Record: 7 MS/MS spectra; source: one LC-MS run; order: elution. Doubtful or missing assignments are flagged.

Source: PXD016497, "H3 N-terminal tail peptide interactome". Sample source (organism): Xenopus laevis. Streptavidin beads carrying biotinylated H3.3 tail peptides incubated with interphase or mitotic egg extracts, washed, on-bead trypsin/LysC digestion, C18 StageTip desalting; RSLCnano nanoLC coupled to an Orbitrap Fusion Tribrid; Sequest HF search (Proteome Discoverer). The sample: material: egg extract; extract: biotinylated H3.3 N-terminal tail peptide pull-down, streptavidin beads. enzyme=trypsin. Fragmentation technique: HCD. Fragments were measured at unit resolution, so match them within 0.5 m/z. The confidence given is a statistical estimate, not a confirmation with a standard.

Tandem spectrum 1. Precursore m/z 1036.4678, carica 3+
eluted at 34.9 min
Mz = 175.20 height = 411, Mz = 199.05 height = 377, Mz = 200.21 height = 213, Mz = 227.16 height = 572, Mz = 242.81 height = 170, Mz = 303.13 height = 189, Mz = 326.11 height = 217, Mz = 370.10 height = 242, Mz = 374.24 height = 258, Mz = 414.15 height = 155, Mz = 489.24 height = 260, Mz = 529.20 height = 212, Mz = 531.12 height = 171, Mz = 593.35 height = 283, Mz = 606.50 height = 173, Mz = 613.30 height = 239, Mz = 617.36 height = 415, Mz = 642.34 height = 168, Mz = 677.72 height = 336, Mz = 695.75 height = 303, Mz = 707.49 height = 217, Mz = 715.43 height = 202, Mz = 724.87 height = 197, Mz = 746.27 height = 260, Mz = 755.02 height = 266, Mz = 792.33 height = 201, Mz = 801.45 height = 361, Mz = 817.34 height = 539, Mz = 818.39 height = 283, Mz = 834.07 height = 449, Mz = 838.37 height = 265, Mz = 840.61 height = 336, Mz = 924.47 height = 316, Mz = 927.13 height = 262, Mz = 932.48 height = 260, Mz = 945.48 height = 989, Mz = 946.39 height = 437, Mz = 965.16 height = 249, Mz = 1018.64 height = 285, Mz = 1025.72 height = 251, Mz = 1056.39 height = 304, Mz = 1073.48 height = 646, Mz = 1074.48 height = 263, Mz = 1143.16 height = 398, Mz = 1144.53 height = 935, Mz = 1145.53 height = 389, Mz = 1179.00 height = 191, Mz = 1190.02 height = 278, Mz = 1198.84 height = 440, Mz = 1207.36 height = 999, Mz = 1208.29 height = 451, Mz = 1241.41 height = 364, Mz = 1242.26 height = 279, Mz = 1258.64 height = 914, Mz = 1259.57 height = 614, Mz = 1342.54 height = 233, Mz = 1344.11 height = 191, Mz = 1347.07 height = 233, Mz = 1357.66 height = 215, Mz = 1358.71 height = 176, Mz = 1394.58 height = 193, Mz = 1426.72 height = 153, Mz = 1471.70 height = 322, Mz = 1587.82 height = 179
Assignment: LLVSMC(+47.98)QGNRDENQNVNAQQAEQDAQR
Certainty: 85%
Lower-ranked matches: none close
Modifications: trioxidation on C6 | Chemical formula: C120H199N43O50S2 | Error: +0.8 ppm | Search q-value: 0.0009 | Protein match: Annexin (anxa7.L, Q6DCF9)
Annotation: y1 175.20, b2 227.16, y2 303.13, y3 374.24, y4 489.24, y5 617.36, y6 746.27, b13++ 755.02, y7 817.34, y7 13C 818.39, y8 945.48, y8 13C 946.39, y9 1073.48, y9 13C 1074.48, y20++ 1143.16, y10 1144.53, y10 13C 1145.53, y21++ 1207.36, y11 1258.64, y11 13C 1259.57, y12 1357.66, y12 13C 1358.71, b12 1394.58, y13 1471.70

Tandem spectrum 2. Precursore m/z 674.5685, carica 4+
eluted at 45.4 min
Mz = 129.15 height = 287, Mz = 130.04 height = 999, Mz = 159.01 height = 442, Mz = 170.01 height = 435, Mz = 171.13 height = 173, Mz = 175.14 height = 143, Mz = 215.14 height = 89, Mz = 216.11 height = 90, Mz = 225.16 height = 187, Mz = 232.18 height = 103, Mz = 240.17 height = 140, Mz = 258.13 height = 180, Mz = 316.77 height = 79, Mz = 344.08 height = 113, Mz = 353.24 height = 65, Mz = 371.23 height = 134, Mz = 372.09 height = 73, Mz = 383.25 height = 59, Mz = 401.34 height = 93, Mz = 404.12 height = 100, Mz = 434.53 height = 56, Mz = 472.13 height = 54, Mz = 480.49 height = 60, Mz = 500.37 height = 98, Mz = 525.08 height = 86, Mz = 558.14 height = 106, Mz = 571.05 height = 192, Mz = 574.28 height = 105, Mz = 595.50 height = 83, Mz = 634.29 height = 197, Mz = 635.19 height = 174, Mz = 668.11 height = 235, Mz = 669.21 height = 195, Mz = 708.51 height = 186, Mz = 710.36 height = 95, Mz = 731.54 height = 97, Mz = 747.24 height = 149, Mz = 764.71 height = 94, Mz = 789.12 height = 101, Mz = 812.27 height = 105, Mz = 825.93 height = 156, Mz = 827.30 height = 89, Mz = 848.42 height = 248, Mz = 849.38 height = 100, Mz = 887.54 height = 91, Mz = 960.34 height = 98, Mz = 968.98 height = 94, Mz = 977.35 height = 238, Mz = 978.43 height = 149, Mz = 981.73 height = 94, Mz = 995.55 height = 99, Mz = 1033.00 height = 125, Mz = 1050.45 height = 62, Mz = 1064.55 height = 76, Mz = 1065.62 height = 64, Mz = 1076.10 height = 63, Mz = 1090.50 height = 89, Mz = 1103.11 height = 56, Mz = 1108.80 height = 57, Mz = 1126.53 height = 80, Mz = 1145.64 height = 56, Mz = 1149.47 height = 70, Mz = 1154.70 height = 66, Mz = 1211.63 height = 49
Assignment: unassigned

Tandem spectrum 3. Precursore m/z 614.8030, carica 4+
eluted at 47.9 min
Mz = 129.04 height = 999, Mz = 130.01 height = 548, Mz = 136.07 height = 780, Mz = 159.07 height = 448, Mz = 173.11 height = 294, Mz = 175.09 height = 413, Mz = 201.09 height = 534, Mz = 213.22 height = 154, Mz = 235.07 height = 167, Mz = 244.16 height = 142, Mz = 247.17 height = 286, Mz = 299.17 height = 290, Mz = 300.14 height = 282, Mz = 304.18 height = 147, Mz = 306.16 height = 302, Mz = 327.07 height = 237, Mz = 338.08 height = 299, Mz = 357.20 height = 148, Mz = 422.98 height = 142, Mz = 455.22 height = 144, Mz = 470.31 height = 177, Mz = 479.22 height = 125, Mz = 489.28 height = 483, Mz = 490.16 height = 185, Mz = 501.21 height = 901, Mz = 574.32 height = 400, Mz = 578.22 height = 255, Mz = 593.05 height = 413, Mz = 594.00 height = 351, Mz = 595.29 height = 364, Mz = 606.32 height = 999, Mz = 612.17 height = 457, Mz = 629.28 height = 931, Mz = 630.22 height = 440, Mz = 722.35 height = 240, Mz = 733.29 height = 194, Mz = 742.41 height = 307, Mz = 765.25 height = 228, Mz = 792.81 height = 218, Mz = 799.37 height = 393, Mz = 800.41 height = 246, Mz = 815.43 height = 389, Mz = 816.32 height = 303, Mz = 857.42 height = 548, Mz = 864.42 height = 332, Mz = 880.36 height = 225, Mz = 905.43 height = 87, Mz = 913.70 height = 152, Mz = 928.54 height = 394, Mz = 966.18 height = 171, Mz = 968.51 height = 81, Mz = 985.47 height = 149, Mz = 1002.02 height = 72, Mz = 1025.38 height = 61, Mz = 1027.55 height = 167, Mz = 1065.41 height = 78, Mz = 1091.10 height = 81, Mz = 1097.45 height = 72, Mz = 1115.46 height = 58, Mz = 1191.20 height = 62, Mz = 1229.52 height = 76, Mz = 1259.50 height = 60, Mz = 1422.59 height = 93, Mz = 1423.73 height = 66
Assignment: KYYYFVKPHDEWGLQYYR picked at isotope +1
Certainty: 99%
Lower-ranked matches: none close
Modifications: none | Chemical formula: C121H159N27O29 | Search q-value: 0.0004
Annotation: imm(Y) 136.07, imm(W) 159.07, y1 175.09, y2 338.08, b3 455.22, y3 501.21, y4 629.28, y4 13C 630.22, y16+++ 722.35, y5 742.41, b5 765.25, y6 799.37, y6 13C 800.41, b13++ 857.42, b6 864.42, b14-NH3++ or b14-H2O++ 905.43, y7-NH3 968.51, y7 985.47, y8-NH3 1097.45, y9 1229.52

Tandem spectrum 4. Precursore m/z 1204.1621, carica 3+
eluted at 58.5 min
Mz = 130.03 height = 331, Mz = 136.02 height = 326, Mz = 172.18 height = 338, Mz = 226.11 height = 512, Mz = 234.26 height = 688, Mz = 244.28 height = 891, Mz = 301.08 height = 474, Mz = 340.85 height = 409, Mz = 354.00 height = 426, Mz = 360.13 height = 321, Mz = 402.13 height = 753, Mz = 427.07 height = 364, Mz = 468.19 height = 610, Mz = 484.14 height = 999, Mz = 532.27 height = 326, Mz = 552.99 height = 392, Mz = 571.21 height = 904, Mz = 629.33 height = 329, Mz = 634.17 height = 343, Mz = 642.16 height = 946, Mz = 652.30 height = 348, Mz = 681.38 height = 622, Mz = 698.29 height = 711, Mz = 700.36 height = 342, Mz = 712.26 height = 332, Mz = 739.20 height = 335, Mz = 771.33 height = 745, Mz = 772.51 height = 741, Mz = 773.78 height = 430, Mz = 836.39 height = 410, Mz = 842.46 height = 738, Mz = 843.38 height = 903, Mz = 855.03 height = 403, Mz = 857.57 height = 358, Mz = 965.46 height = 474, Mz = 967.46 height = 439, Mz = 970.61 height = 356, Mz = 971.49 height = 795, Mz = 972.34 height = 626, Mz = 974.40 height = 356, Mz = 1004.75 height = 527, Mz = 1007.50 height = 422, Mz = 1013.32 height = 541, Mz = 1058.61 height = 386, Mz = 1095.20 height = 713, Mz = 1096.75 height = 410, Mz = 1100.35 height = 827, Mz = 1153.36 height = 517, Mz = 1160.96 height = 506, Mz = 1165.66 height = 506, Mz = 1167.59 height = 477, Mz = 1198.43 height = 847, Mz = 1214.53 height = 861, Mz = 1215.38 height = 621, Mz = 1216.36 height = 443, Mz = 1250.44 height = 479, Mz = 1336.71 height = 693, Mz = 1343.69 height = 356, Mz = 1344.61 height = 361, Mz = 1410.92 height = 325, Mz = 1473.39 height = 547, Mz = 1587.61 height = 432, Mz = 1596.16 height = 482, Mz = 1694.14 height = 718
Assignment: NGETPQAGPIGM(+15.99)EGEEYDEDEENEEAEASSYSK picked at isotope +3
Certainty: 85%
Lower-ranked matches: none close
Modifications: oxidation on M12 | Chemical formula: C146H215N37O68S | Protein match: Vacuolar protein sorting-associated protein VTA1 homolog (vta1.L, Q66IX6)
Annotation: imm(Y) 136.02, b2 172.18, y2 234.26, b3 301.08, b4 402.13, y4 484.14, y5 571.21, y6 642.16, b7 698.29, y7 771.33, y8 842.46, b10 965.46, y9 971.49, y9 13C 972.34, y10 1100.35, y11 1214.53, y11 13C 1215.38, y12 1343.69, y12 13C 1344.61, y14 1587.61

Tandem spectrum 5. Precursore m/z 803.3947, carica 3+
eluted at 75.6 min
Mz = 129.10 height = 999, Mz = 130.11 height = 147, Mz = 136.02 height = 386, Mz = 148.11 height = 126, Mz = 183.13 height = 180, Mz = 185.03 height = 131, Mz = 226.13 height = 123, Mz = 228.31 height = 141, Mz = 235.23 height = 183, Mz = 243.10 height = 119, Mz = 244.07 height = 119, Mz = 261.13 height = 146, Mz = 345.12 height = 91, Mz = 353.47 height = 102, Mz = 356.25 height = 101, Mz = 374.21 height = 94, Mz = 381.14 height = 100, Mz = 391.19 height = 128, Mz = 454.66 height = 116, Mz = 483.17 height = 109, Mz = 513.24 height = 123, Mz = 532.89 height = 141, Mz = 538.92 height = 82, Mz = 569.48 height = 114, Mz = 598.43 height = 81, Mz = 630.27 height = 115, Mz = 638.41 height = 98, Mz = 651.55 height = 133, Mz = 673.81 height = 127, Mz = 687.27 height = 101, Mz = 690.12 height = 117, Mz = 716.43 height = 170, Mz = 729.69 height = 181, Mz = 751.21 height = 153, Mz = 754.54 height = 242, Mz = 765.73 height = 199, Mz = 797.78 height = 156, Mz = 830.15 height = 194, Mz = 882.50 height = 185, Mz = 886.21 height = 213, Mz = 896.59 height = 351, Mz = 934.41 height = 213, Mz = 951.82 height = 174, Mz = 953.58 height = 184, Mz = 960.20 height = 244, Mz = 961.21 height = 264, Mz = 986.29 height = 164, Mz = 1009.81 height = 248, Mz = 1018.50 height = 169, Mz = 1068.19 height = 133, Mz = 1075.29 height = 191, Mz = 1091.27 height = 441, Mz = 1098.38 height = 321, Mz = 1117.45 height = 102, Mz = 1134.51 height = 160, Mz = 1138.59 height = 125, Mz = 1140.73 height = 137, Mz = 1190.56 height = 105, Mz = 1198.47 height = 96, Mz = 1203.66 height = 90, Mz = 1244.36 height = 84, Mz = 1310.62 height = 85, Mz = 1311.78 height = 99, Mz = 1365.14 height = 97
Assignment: KVYVKPDMHLEGEDLLLEIE + a calcium ion in place of two protons (+37.947 Da) (site open)
Certainty: 90%
Lower-ranked matches: none close
Protein match: Pyruvate carboxylase (LOC108715122, A0A1L8GCZ4)
Annotation: imm(Y) 136.02, y1 148.11, y2 261.13, b3 391.19, a6 687.27, b7 830.15, y7 882.50, b15++ 896.59, b16++ 953.58, y16++ 960.20, b8 961.21, b17++ or y17++ 1009.81, y9 1068.19, y18++ 1091.27, b9 1098.38, y19++ 1140.73, y11 1310.62

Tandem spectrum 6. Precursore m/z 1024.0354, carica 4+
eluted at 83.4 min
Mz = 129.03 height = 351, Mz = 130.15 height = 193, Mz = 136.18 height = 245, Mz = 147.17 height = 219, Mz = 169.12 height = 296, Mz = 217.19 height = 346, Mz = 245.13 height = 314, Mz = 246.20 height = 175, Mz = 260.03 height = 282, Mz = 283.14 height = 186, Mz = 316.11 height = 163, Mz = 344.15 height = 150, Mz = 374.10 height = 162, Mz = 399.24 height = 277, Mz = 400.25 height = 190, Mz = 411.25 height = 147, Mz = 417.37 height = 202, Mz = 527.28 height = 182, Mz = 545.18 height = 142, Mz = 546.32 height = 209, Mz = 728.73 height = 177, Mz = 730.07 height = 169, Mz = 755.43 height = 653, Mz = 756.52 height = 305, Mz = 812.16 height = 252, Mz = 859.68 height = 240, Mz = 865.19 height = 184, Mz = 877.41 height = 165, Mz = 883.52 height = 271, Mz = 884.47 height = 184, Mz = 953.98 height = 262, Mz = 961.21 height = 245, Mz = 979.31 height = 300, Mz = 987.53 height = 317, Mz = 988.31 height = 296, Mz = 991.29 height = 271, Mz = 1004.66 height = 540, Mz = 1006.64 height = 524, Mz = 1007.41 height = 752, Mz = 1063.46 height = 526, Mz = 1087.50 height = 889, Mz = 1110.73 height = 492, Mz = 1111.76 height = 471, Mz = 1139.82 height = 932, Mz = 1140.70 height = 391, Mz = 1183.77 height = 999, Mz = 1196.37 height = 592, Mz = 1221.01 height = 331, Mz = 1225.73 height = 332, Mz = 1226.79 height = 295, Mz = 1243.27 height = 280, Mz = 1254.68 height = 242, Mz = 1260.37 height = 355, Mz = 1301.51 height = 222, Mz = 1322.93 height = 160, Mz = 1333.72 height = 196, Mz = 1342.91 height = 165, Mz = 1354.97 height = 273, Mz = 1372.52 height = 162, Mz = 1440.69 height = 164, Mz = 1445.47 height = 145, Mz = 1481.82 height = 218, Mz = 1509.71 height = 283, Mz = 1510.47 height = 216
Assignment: LMATQMSAAGIGPGVEQSKDIPVDVVEEEN(+0.98)IKPEGLVIK
Certainty: 45%
Lower-ranked matches: LMATQMSAAGIGPGVEQSKDIPVDVVEEENIKPEGLVIK picked at isotope +1, 25%; LMATQMSAAGIGPGVEQ(+0.98)SKDIPVDVVEEENIKPEGLVIK, 10%
Annotation, assuming the first: y1-H2O 129.03, y1 147.17, a2 217.19, b2 245.13, y2 260.03, b3 316.11, b4-H2O 399.24, b4 417.37, b5-H2O 527.28, b5 545.18, y7 755.43, y7 13C 756.52, a9 877.41, y8 883.52, y8 13C 884.47, y18++ 1004.66, y31+++ 1087.50, y34+++ 1183.77, y36+++ 1260.37, y24++ 1354.97, y28++ 1509.71

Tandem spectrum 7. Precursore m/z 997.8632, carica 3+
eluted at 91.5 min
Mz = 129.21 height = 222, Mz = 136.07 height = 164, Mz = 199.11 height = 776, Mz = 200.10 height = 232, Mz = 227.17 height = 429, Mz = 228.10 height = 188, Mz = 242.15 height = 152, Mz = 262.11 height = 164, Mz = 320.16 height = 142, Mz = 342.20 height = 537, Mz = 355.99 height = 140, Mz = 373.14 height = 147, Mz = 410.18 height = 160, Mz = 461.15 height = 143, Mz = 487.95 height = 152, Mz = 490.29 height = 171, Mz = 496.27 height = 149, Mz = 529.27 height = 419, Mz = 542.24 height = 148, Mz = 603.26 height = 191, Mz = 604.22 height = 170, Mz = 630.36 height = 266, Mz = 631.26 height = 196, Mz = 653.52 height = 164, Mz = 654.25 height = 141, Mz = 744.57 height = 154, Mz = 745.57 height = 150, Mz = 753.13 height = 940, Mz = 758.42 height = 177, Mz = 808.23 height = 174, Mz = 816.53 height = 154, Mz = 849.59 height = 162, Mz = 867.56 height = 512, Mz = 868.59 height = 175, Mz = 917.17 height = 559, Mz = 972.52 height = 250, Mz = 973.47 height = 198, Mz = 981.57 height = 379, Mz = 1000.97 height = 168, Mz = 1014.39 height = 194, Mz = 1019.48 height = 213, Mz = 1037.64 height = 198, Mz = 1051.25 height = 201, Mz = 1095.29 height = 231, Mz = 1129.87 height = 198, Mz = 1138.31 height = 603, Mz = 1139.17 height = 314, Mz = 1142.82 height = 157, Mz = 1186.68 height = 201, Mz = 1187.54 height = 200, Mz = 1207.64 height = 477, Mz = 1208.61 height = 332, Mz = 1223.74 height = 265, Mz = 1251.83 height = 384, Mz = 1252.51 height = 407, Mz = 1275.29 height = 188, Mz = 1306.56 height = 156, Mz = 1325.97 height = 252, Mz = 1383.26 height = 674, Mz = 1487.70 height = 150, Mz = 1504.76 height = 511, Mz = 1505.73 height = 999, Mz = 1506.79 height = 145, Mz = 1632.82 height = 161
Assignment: LLDFGGLSNLQVTQPTVGMNFKTPRGTV picked at isotope +1
Certainty: 55%
Lower-ranked matches: LLDFGGLSN(+0.98)LQVTQPTVGMNFKTPRGTV, 25%; LLDFGGLSNLQ(+0.98)VTQPTVGMNFKTPRGTV, 10%
Annotation, assuming the first: a2 199.11, b2 227.17, b3 342.20, y5 529.27, b6 603.26, y6 630.36, y14++ 753.13, y7 758.42, y16++ 867.56, y17++ 917.17, y9 1019.48, y19++ 1037.64, y21++ 1138.31, y11 1207.64, y11 13C 1208.61, y24++ 1251.83, y12 1306.56, y14 1504.76, y15 1632.82